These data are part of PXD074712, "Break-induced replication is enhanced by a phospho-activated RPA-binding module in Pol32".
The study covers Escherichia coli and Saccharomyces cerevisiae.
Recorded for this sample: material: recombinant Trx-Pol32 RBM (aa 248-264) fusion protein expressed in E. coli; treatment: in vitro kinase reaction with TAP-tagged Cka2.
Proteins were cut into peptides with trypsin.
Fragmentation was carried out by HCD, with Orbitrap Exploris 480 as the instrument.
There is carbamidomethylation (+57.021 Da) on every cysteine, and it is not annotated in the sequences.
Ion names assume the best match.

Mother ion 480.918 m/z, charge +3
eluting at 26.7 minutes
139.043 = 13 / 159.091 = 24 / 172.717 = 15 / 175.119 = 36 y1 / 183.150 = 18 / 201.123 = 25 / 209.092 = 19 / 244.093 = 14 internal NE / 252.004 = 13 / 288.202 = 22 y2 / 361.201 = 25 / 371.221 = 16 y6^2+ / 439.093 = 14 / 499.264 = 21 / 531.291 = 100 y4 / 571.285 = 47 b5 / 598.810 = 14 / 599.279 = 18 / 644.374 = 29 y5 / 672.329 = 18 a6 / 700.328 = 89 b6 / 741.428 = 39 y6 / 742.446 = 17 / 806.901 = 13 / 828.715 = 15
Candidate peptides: {"LRDGEEPLNELR": 0.99}
Modifications: none
Molecular formula: C60H101N19O22
Theoretical neutral mass: 1439.7369 Da
Explained intensity: 61%
Backbone bonds with an ion: 6 of 11
Protein match: Deoxyguanosinetriphosphate triphosphohydrolase (dgt, Q8X8Y9)
Position in protein: 162-173
Protein's organism: Escherichia coli
Order not fixed by the main ion series: L1-E5, N9-E10